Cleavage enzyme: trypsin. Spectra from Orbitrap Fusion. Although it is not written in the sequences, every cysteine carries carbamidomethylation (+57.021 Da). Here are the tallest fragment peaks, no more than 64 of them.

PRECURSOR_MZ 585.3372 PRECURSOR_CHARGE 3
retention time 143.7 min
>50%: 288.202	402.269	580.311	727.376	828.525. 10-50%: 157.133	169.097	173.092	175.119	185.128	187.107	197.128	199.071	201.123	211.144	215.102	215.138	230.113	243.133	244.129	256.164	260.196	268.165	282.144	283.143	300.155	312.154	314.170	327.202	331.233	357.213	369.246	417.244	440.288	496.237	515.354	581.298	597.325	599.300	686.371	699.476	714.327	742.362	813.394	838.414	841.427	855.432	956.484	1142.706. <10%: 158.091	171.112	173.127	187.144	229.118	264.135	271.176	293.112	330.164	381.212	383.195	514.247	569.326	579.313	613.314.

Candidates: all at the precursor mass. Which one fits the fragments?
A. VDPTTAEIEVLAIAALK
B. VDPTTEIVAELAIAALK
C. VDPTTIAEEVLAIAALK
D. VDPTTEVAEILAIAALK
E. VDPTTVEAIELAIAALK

E. Matched ions (b and y): 9 for A, 10 for B, 8 for C, 10 for D and 12 for E.

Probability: 99%
Explained peaks: 187.107 is a2, 215.102 is b2, 256.164 is AIA internal, 260.196 is y2, 282.144 is PTT-H2O internal, 300.155 is PTT internal, 312.154 is b3, 314.170 is EAI internal, 327.202 is AIAA internal, 331.233 is y3, 369.246 is LAIA internal, 402.269 is y4, 496.237 is b5-H2O, 514.247 is b5, 515.354 is y5, 599.300 is PTTVEA internal, 613.314 is b6, 699.476 is y7, 742.362 is b7, 813.394 is b8, 828.525 is y8
Probable second peptide in the scan: ESLLTAALTQFYEIR (3+), giving 175.119 is y1, 288.202 is y2, 330.164 is b3, 417.244 is y3, 580.311 is y4, 686.371 is b7, 727.376 is y5, 855.432 is y6, 956.484 is y7